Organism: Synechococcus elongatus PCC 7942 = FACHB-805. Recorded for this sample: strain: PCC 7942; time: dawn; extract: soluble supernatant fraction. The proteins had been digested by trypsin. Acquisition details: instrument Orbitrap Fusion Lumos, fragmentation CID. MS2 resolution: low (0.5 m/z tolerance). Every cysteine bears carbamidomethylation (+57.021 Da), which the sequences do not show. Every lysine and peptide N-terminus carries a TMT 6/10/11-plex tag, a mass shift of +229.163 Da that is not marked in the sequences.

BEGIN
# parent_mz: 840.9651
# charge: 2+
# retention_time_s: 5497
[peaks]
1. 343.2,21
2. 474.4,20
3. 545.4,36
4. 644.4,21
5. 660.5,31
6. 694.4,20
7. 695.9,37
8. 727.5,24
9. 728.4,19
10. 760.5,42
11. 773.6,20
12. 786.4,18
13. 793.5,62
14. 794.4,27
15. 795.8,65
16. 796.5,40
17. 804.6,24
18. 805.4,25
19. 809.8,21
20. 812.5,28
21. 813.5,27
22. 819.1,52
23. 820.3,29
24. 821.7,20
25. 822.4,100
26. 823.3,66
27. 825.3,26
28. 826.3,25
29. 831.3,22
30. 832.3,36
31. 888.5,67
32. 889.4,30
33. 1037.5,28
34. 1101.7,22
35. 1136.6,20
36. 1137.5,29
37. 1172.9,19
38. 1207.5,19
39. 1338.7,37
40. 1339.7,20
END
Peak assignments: y(6) = 694.4 | y(7) = 793.5 | y(9) = 1037.5 | y(10) = 1136.6 | y(11) = 1207.5 | y(12) = 1338.7 | b(1) = 343.2 | b(2) = 474.4 | b(3) = 545.4 | b(4) = 644.4 | b(5) = 773.6 | b(6) = 888.5 | prec-H2O++ = 832.3 | y(7) isotope = 794.4 | b(6) isotope = 889.4 | y(12) isotope = 1339.7
Match: LMAVEDVFTITGR
Certainty: high, 99%
PTMs: only the fixed ones
Elemental formula: C72[13C]4H126N17[15N]O22S
Theoretical neutral mass: 1679.9119 Da
Error: +2.2 ppm
Matched intensity: 37%
Bonds covered: 7 of 12
Residues the ladder does not order: F8-R13